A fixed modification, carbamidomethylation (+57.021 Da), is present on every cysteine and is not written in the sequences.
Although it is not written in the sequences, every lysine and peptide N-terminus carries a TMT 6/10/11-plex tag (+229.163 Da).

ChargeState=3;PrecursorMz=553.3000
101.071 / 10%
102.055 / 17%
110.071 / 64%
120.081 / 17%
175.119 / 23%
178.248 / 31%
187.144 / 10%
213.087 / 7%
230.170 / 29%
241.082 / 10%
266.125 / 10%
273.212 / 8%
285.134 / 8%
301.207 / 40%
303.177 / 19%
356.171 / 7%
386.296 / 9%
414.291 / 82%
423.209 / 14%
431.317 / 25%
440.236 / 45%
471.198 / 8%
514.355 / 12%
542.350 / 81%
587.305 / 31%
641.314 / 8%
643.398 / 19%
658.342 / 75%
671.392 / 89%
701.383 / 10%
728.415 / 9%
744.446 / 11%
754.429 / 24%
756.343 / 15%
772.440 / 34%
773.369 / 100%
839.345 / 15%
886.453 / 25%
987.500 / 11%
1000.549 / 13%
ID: ALQETIDAFHQR
Posterior probability: 0.99
Chemical formula: C70[13C]4H117N20[15N]O22; Source protein: FYVE, RhoGEF and PH domain-containing protein 4 (FGD4, Q96M96); Species: Homo sapiens
Ion assignments:
mz,ion
773.369,y6
671.392,b4
414.291,b2
542.350,b3
658.342,y5
110.071,imm. H
440.236,y3
301.207,b1
772.440,b5
587.305,y4
230.170,cleaved tag
886.453,y7
754.429,b5-H2O
175.119,y1
643.398,a4
303.177,y2
120.081,imm. F
102.055,imm. E
756.343,y6-NH3
423.209,y3-NH3
1000.549,b7
514.355,a3
987.500,y8
744.446,a5
101.071,imm. Q
266.125,internal HQ
386.296,a2
273.212,a1
471.198,internal DAFH
285.134,internal FH
641.314,y5-NH3
356.171,internal AFH

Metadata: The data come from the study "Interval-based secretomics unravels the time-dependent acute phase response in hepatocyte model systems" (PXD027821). The specimen is from Homo sapiens. Recorded for this sample: material: secretome (cell culture supernatant). For digestion, trypsin was used. Measurements were performed with Q Exactive as the instrument.